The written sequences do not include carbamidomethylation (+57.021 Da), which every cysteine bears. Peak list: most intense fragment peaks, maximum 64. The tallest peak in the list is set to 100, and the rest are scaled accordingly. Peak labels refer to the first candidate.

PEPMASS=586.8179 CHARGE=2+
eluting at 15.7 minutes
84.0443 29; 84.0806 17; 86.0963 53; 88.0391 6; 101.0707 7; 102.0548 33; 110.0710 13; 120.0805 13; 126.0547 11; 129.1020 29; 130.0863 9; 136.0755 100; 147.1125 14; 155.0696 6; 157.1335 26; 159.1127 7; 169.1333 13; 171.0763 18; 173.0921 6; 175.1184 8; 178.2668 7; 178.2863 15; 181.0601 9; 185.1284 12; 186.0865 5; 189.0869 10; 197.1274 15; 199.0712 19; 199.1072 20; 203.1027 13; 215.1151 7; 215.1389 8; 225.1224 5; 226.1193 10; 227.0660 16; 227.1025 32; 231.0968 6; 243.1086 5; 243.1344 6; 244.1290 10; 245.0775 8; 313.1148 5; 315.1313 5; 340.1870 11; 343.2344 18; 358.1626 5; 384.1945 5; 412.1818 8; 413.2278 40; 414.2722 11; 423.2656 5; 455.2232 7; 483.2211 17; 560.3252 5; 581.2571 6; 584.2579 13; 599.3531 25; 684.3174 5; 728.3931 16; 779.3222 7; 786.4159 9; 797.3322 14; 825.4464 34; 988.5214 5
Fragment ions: 147.1125 is y1, 343.2344 is y3, 414.2722 is y4, 599.3531 is y6, 728.3931 is y7, 825.4464 is y8, 413.2278 is y8(2+), 988.5214 is y9, 185.1284 is b2, 129.1020 is y1-H2O, 130.0863 is y1-NH3, 157.1335 is a2, 315.1313 is int. EGQ, 412.1818 is int. PEGQ, 483.2211 is int. PEGQA, 84.0443 is immonium E-H2O, 84.0806 is immonium K-NH3, 86.0963 is immonium L/I, 101.0707 is immonium Q, 102.0548 is immonium E, 136.0755 is immonium Y
Sequences that fit:
1. ALYPEGQAPVK (99%)
Molecular formula: C54H85N13O16; Precursor mass error: -2.1 ppm; Bonds covered: 7 of 10; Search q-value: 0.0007; Protein: Transgelin-2 (TAGLN2, P37802); Residues: 68-78; Organism: Homo sapiens; Stretches of unproven order: A1-L2, G6-Q7, P9-V10

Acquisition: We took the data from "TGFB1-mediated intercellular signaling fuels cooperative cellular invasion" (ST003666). organism=Homo sapiens. The sample: material: conditioned medium; strain: follower subpopulation. Enzyme: trypsin. The fragmentation method was HCD, and the measurements were made on Thermo Orbitrap Fusion Lumos Tribrid.